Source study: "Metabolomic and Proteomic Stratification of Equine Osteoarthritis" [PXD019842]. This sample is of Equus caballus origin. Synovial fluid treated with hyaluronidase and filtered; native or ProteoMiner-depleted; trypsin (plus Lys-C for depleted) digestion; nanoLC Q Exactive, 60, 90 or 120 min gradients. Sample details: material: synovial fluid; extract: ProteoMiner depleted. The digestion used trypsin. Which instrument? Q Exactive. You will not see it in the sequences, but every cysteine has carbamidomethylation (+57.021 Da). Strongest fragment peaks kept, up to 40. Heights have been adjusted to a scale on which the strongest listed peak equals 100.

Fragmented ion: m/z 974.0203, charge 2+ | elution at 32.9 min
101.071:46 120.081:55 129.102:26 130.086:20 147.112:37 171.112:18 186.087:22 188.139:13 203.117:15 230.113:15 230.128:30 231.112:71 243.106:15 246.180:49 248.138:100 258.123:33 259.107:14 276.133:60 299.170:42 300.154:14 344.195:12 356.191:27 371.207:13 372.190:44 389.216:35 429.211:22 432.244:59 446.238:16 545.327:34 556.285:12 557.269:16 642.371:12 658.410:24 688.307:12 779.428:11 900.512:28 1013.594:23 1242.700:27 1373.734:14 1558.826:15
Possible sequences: {"QFLGQMTQLNQLLGEVK": "99%"}
Molecular formula: C86H143N23O26S
Precursor mass error: -1.8 ppm
Intensity explained: 86%
Bond coverage: 12 of 16
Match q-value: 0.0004
Protein match: Thrombospondin-4 (THBS4, F7E0P3)
Location: 222-238
Residues the ladder does not order: Q1-F2, T7-Q8, N10-Q11, G14-E15
Ion assignments: 248.138 = a2 | 276.133 = b2 | 432.244 = y4 | 120.081 = immonium F | 246.180 = y2 | 101.071 = a1 | 372.190 = b3-NH3 | 299.170 = LGQ internal | 147.112 = y1 | 389.216 = b3 | 545.327 = y5 | 258.123 = b2-H2O | 900.512 = y8 | 1242.700 = y11 | 356.191 = QLN internal | 129.102 = y1-H2O | 658.410 = y6 | 1013.594 = y9 | 186.087 = GQ internal | 429.211 = b4-NH3 | 130.086 = y1-NH3 | 171.112 = LG internal | 557.269 = b5-NH3 | 446.238 = b4 | 243.106 = NQ internal | 230.113 = TQ internal | 1558.826 = y14 | 300.154 = LGE internal | 1373.734 = y12 | 259.107 = b2-NH3 | 371.207 = b3-H2O | 556.285 = b5-H2O | 688.307 = b6-NH3